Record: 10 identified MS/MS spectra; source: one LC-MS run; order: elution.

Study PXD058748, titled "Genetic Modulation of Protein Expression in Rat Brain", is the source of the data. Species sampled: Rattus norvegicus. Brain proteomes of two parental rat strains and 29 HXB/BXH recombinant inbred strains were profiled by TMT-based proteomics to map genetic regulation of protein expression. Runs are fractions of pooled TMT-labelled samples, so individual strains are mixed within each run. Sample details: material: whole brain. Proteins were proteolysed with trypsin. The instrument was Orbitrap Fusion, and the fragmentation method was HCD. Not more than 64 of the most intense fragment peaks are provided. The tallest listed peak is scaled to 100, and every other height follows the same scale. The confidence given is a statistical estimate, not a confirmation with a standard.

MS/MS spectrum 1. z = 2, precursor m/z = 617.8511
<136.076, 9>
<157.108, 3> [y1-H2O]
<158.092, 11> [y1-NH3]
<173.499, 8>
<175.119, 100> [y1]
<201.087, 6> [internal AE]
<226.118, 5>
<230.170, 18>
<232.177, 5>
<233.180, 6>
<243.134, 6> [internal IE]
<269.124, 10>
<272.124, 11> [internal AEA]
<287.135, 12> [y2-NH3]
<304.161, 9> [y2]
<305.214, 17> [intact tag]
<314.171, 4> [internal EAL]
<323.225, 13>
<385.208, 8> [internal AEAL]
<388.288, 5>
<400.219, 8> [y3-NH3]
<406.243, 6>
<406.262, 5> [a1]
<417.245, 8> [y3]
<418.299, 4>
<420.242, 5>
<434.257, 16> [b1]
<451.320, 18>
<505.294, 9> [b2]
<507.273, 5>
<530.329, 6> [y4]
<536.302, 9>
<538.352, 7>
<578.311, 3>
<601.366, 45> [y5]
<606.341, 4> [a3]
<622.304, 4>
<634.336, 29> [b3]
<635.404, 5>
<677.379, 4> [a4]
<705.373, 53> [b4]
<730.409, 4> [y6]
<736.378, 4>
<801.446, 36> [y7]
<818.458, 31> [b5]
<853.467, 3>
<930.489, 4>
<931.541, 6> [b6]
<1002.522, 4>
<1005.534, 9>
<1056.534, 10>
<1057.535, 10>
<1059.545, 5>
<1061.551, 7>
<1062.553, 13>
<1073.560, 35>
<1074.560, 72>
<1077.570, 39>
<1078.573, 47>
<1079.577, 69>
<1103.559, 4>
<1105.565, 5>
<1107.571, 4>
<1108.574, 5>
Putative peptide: (tmtpro)-EAEALIER
Confidence: 99%
Monoisotopic mass: 1233.6890 Da; Mass error: -1.1 ppm; Cleavages seen: 7 of 7; Residues whose order the peaks leave open: none

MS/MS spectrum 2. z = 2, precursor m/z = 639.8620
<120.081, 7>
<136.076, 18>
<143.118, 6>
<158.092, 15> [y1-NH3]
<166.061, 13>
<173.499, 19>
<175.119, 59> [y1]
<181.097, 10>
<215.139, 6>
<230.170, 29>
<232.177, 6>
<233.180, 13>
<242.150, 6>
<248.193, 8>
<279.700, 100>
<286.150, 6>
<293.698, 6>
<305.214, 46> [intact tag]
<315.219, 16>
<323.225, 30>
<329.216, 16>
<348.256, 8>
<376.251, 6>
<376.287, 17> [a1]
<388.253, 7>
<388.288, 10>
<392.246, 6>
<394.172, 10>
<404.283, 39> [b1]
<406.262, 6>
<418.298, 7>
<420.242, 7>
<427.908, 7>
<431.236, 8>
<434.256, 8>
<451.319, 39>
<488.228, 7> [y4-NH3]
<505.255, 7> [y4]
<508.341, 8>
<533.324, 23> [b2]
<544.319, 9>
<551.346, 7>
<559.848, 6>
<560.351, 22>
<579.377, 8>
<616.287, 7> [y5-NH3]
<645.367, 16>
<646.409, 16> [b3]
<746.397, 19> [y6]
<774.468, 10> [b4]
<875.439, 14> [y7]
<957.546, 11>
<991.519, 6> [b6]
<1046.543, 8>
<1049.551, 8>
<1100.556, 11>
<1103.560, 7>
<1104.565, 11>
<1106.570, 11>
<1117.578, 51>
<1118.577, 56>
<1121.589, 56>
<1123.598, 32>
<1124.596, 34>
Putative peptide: (tmtpro)-VELQC(cam)GLR
Confidence: 99%
Monoisotopic mass: 1277.7086 Da; Mass error: +0.6 ppm; Cleavages seen: 6 of 7; Residues whose order the peaks leave open: C5-G6

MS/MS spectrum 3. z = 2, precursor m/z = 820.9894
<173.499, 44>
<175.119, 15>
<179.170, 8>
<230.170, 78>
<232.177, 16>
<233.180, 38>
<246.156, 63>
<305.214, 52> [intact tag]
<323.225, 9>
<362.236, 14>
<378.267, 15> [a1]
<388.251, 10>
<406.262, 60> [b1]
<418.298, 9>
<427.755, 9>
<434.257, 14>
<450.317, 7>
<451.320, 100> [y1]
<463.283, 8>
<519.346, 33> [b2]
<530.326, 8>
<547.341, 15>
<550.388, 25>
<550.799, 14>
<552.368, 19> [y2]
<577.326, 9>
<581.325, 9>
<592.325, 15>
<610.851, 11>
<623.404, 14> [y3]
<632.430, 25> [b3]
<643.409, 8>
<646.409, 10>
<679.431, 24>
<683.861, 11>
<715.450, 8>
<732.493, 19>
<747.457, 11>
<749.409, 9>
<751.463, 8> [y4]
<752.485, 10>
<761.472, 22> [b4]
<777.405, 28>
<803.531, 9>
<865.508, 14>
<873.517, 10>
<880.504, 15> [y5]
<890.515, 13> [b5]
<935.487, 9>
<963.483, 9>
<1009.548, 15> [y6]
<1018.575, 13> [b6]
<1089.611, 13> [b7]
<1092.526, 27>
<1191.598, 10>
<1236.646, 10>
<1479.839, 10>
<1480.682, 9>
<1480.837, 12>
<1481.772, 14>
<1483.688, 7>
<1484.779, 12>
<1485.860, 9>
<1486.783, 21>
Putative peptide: (tmtpro)-TIIEEQATK(tmtpro)
Confidence: 99%
Monoisotopic mass: 1639.9642 Da; Mass error: +0.0 ppm; Cleavages seen: 8 of 8; Residues whose order the peaks leave open: none

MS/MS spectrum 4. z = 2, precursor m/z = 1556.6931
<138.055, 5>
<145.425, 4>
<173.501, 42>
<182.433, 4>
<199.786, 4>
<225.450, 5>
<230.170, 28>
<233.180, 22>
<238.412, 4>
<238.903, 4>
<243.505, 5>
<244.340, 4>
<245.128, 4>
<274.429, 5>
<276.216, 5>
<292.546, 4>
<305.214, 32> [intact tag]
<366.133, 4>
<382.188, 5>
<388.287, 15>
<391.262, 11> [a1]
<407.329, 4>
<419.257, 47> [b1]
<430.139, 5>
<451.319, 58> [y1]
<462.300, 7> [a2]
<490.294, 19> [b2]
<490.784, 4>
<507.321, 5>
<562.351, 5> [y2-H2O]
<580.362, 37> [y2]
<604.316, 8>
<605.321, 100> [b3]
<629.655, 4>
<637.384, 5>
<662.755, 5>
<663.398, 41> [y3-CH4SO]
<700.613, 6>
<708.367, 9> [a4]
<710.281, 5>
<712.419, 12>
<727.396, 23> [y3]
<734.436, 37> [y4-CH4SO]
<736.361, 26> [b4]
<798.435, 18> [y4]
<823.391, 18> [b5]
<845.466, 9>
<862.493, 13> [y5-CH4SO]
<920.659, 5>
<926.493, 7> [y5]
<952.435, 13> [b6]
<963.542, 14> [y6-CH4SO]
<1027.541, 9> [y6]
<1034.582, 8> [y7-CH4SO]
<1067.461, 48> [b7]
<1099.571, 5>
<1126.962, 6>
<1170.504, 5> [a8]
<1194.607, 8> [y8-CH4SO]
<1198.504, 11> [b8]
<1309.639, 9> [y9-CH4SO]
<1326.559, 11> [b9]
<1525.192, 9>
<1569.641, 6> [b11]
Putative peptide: (tmtpro)-NADMSEDMQQDAVDC(cam)ATQAM(ox)EK(tmtpro)
Confidence: 99%
Monoisotopic mass: 3111.3750 Da; Mass error: -1.1 ppm; Cleavages seen: 16 of 21; Residues whose order the peaks leave open: Q10-D11, A12-A16

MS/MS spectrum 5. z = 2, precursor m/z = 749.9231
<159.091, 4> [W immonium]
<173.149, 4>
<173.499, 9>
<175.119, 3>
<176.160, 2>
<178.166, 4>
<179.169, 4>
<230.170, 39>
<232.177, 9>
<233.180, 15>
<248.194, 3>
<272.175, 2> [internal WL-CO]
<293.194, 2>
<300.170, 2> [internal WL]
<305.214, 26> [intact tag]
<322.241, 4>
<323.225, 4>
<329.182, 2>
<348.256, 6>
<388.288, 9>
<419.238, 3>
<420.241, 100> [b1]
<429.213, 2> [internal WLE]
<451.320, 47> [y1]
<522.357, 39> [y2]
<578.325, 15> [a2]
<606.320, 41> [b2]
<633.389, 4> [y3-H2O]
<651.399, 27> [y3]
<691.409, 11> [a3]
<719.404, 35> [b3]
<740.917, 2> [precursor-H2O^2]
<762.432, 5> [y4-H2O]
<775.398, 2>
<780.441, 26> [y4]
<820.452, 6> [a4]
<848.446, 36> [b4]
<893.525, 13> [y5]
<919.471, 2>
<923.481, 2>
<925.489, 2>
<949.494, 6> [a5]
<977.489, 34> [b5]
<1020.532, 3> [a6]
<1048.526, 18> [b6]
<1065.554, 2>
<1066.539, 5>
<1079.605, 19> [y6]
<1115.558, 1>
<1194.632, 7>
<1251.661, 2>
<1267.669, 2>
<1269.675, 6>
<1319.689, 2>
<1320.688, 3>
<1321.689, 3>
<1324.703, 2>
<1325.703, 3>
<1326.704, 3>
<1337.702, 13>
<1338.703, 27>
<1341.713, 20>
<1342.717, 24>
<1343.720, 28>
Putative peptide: (tmtpro)-DWLEEAK(tmtpro)
Confidence: 99%
Monoisotopic mass: 1497.8324 Da; Mass error: -0.5 ppm; Cleavages seen: 6 of 6; Residues whose order the peaks leave open: none

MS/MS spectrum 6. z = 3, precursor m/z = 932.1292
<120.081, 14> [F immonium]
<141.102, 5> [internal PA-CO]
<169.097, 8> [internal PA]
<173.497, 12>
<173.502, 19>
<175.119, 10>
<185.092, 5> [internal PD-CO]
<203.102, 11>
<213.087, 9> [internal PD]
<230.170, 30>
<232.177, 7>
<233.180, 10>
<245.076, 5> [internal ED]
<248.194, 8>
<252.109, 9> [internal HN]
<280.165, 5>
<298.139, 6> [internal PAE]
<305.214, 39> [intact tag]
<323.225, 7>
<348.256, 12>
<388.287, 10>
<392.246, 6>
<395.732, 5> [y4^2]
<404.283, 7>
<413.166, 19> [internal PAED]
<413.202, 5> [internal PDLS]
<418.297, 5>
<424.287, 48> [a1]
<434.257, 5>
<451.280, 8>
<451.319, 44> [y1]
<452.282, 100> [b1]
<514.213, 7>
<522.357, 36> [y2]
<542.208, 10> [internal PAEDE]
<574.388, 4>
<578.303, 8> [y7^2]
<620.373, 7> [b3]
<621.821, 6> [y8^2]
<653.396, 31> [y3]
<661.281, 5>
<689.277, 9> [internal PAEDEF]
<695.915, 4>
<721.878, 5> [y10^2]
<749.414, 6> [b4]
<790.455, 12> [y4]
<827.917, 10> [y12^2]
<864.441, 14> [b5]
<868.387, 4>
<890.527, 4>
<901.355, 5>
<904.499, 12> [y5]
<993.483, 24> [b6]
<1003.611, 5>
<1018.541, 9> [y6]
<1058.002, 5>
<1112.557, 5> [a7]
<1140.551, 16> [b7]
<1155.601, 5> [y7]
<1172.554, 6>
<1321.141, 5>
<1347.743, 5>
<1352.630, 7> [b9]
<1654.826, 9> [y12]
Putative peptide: (tmtpro)-FPAEDEFPDLSSHNNHMAK(tmtpro)
Confidence: 99%
Monoisotopic mass: 2793.3678 Da; Mass error: -0.7 ppm; Cleavages seen: 15 of 18; Residues whose order the peaks leave open: P2-A3, P8-D9, L10-S11

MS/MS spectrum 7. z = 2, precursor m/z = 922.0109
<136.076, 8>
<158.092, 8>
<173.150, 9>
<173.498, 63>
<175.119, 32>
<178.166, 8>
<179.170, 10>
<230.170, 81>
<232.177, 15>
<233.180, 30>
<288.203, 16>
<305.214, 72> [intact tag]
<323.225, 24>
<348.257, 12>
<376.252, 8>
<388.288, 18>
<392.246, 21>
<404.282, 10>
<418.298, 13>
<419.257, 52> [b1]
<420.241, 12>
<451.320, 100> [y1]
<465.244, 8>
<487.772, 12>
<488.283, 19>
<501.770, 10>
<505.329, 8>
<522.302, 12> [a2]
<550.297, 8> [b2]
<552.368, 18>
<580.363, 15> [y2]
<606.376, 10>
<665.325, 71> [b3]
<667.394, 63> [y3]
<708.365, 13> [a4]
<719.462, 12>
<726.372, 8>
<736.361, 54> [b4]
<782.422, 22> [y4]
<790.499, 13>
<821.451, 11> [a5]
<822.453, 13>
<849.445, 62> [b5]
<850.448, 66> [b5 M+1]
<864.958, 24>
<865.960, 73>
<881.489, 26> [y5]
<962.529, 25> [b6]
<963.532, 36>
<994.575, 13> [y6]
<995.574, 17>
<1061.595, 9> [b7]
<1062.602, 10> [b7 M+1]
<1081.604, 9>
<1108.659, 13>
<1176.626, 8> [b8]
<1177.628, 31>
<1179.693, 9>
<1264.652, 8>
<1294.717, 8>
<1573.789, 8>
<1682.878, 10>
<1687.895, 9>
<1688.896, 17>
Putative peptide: (tmtpro)-NMDAIIVDSEK(tmtpro)
Confidence: 99%
Monoisotopic mass: 1842.0054 Da; Mass error: +1.0 ppm; Cleavages seen: 10 of 10; Residues whose order the peaks leave open: none

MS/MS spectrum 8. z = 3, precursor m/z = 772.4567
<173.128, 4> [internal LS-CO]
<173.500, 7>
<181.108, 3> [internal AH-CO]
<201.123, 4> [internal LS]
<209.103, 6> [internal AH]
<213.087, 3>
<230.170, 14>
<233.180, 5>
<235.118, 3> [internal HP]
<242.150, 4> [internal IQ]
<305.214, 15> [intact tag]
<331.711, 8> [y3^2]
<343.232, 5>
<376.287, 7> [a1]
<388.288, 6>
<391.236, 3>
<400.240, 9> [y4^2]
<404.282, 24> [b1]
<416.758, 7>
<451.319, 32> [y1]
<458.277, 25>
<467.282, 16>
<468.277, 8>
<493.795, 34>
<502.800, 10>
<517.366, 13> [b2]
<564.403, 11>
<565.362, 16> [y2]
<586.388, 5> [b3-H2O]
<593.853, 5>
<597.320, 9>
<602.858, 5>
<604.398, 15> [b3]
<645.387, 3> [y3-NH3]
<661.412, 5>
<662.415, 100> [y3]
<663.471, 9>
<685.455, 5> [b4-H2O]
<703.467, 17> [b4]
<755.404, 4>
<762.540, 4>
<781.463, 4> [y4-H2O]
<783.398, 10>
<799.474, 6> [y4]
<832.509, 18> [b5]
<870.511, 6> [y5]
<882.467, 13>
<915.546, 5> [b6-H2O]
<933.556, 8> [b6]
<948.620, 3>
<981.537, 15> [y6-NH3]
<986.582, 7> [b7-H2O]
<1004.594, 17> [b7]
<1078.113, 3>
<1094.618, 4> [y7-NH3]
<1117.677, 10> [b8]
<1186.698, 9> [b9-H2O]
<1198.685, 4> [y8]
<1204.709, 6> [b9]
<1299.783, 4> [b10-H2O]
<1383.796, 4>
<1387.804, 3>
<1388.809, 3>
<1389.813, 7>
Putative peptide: (tmtpro)-VLSVETALSIQAHPNK(tmtpro)
Confidence: 99%
Monoisotopic mass: 2314.3506 Da; Mass error: -1.0 ppm; Cleavages seen: 14 of 15; Residues whose order the peaks leave open: I10-Q11

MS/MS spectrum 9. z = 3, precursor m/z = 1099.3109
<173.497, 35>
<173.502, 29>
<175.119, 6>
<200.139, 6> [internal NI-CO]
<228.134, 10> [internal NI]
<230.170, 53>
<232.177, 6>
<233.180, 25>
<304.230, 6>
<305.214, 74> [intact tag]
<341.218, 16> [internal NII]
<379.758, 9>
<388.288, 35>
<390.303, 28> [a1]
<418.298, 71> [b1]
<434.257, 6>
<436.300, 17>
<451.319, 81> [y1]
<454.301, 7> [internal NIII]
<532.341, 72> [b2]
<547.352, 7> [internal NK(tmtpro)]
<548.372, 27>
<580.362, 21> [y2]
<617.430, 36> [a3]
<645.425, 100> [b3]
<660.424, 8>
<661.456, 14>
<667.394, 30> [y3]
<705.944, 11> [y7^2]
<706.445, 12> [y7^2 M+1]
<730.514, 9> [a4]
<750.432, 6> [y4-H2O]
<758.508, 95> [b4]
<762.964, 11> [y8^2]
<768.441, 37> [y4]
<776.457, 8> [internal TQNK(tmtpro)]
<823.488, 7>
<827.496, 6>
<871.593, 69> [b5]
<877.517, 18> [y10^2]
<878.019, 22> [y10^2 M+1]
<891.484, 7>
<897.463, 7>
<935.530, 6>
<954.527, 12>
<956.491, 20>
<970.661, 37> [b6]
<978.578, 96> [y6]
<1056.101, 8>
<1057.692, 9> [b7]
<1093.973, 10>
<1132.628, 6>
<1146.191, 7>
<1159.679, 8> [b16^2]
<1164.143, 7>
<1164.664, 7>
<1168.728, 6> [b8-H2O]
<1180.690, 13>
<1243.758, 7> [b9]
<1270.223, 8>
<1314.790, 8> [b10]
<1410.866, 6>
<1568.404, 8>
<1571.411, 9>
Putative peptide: (tmtpro)-LNIIIVSEGAIDTQNK(tmtpro)PITSEK(tmtpro)
Confidence: 99%
Monoisotopic mass: 3294.9220 Da; Mass error: -3.4 ppm; Cleavages seen: 17 of 21; Residues whose order the peaks leave open: E8-G9, I11-D12, T13-Q14, P17-I18

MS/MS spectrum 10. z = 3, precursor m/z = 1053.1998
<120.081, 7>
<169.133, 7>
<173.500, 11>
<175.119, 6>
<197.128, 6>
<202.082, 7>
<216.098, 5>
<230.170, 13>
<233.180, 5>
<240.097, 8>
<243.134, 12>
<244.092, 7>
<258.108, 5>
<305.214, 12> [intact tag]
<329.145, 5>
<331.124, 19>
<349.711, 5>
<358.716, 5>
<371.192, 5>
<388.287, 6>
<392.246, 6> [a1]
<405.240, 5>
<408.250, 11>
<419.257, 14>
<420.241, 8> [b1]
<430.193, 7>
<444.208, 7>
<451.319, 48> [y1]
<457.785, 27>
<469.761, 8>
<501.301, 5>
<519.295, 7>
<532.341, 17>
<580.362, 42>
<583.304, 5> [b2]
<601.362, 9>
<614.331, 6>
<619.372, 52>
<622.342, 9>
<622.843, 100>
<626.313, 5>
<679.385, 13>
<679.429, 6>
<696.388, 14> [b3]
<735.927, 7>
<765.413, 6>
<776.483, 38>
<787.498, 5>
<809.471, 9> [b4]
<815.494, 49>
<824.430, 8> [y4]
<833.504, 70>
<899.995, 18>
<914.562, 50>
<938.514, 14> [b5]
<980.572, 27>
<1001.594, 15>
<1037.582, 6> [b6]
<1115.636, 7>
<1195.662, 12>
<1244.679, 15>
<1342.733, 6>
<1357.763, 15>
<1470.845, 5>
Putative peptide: (tmtpro)-DYIIEVMDSSMPLIGEHVEEDK(tmtpro)
Confidence: 85%
Monoisotopic mass: 3156.5856 Da; Mass error: -2.5 ppm; Cleavages seen: 8 of 21; Residues whose order the peaks leave open: M7-V18, E19-D21